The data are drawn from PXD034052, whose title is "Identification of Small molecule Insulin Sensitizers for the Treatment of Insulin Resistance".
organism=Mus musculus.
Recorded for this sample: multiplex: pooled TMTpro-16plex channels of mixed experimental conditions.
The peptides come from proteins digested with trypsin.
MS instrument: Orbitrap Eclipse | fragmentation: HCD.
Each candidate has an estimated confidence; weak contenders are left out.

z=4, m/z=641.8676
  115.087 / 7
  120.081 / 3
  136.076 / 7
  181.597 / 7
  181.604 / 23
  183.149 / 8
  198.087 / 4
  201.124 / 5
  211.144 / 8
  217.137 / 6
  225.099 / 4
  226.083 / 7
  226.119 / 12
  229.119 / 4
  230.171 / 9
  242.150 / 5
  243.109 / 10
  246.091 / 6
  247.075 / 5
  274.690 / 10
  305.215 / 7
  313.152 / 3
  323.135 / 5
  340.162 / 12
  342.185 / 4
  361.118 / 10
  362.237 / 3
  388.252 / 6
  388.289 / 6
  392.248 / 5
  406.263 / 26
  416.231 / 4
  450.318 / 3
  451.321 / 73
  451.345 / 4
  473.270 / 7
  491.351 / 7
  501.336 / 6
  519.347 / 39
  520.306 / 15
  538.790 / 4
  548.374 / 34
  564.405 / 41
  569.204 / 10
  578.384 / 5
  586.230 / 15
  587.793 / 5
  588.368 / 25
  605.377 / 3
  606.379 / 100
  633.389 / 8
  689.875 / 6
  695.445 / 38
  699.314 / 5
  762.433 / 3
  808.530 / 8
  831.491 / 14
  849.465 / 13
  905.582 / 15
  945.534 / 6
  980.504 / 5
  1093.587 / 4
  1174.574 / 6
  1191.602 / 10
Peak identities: {"y1 +K[TMTpro]": 451.32, "y2 +I": 564.41, "y3 +M": 695.45, "y4 +L": 808.53, "y5 +P": 905.58, "b1 +[TMTpro]-T": 406.26, "b2 +I": 519.35, "b3 +S": 606.38, "b5 +PQ": 831.49, "b6 +N": 945.53, "b8 +MD": 1191.60, "b2-H2O": 501.34, "b3-H2O": 588.37, "b8-NH3": 1174.57, "a2": 491.35, "a3": 578.38, "PL-CO internal": 183.15, "IS internal": 201.12, "PL internal": 211.14, "PQ internal": 226.12, "DI internal": 229.12, "LQ internal": 242.15, "QN internal": 243.11, "NM internal": 246.09, "MD internal": 247.08, "SPQ internal": 313.15, "PQN internal": 340.16, "PLM internal": 342.19, "NMD internal": 361.12, "PQNMD internal": 586.23, "PQNMDI internal": 699.31, "tag ion": 305.22}
Sequences that fit:
* [TMTpro]-TISPQNMDILQNPLMIK[TMTpro] - secure
Elemental formula: C101[13C]14H196N24[15N]4O32S2 | Calculated monoisotopic mass: 2563.4363 Da | Explained intensity: 69% | Cleavages seen: 11 of 16 | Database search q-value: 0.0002 | Protein: Alpha-N-acetylgalactosaminidase (Naga, Q9QWR8) | Precursor neutral mass: 2563.441 Da | Residues whose order the peaks leave open: P4-Q5, M7-D8, I9-N12